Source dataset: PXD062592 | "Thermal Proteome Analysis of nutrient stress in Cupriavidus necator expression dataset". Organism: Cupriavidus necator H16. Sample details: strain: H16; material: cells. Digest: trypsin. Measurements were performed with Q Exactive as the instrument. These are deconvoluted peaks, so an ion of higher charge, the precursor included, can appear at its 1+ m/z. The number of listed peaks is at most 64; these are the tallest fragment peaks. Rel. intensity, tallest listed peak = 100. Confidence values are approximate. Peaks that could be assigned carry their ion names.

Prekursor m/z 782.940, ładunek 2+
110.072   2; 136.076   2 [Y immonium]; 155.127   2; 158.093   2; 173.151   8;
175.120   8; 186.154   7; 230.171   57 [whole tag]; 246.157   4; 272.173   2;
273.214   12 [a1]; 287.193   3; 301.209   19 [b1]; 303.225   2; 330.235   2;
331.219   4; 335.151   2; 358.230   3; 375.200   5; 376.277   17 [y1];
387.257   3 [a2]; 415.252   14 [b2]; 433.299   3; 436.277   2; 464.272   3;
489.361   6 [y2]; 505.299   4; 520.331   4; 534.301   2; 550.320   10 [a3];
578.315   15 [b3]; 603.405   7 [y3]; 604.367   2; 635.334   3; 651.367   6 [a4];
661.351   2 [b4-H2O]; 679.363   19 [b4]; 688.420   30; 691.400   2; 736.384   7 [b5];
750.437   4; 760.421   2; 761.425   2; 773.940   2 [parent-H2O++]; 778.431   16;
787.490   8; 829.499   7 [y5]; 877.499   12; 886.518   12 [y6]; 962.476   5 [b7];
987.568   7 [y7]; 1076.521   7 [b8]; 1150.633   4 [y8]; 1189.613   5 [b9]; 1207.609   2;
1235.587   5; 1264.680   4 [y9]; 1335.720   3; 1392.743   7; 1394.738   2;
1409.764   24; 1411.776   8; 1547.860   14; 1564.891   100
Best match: (tmt)-ANYTGPENLK(tmt)
Estimated confidence: 99%
PTMs: a TMT 6/10/11-plex tag on the N-terminus and a TMT 6/10/11-plex tag on K10
Theoretical neutral mass: 1563.8663 Da
Intensity explained: 44%
Backbone bonds with an ion: 8 of 9
Measured neutral mass: 1563.865 Da
Specificity: one end was not made by the enzyme
Residues the ladder does not order: P6-E7